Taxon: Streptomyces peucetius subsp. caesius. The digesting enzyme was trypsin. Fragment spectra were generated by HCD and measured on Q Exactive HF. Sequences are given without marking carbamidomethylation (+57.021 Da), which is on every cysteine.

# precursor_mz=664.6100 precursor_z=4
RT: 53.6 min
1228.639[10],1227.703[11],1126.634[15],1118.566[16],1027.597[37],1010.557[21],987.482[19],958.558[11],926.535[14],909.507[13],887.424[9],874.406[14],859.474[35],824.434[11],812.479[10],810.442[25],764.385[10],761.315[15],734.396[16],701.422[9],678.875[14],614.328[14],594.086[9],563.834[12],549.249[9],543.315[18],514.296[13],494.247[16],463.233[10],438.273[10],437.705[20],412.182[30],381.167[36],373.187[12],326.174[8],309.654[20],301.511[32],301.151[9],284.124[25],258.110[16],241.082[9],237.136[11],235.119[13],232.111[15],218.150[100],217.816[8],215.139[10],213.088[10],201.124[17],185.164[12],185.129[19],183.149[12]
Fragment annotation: 218.150 [y2+]; 543.315 [y5+]; 926.535 [y8+]; 1027.597 [y9+]; 514.296 [y9++]; 563.834 [y10++]; 1227.703 [y11+]; 678.875 [y12++]; 824.434 [y22+++]; 185.129 [b2+]; 201.124 [y2-NH3+]; 909.507 [y8-NH3+]; 1010.557 [y9-NH3+]; 734.396 [y13-NH3++]; 284.124 [int. PGE]; 412.182 [int. PGEQ]; 463.233 [int. PHDL]
Sequences that fit:
1. ALPGEQPHDLLQETVTNIRPLDAK	0.90
Elemental formula: C116H191N33O38
Theoretical neutral mass: 2654.4028 Da
Share of listed intensity explained: 43%
Bonds covered: 8 of 23
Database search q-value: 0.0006
Source protein: Nicotinate-nucleotide--dimethylbenzimidazole phosphoribosyltransferase (cobT, A0ABY6I4E2)
Protein positions: 934-957
Protein's organism: Streptomyces peucetius
Order not shown by the fragments: A1-L2, P3-Q12, N17-R19, P20-D22, A23-K24